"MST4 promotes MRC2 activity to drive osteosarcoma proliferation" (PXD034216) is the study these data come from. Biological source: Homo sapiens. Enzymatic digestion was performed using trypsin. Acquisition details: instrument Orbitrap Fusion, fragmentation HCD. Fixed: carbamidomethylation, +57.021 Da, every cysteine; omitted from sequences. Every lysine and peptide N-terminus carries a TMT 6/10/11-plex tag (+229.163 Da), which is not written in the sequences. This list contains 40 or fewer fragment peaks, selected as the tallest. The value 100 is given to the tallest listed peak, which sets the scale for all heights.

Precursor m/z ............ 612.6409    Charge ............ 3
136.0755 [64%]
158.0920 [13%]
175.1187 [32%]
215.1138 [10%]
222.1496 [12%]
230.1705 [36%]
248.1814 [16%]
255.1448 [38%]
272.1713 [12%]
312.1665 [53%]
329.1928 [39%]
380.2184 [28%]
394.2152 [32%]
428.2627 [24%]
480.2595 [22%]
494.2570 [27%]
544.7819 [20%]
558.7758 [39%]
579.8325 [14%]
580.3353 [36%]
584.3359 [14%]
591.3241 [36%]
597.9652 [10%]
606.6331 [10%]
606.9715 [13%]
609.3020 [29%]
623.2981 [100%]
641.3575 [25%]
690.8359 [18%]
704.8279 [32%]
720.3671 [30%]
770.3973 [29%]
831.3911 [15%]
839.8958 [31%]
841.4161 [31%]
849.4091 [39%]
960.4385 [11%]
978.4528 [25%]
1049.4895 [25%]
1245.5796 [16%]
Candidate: GRGTGEAEEEYVGPR (99%)
Elemental formula: C74[13C]4H123N22[15N]O28 | Bonds covered: 10 of 14 | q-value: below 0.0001 | Protein: Bystin (BYSL, Q13895) | Protein positions: 39-53 | Protein's organism: Homo sapiens | Measured neutral mass: 1834.901 Da
Annotation: {"136.0755": "immonium Y", "158.0920": "y(1)-17", "175.1187": "y(1)", "222.1496": "b(2)^2+", "230.1705": "tag ion", "255.1448": "y(2)-17", "272.1713": "y(2)", "312.1665": "y(3)-17", "329.1928": "y(3)", "394.2152": "b(6)^2+", "428.2627": "y(4)", "494.2570": "b(8)^2+", "558.7758": "b(9)^2+", "584.3359": "b(4)-17", "591.3241": "y(5)", "606.6331": "p-18^3+", "606.9715": "p-18^3+ isotope", "623.2981": "b(10)^2+", "641.3575": "b(5)-17", "704.8279": "b(11)^2+", "720.3671": "y(6)", "770.3973": "b(6)-17", "849.4091": "y(7)", "960.4385": "y(8)-18", "978.4528": "y(8)", "1049.4895": "y(9)", "1245.5796": "b(10)"}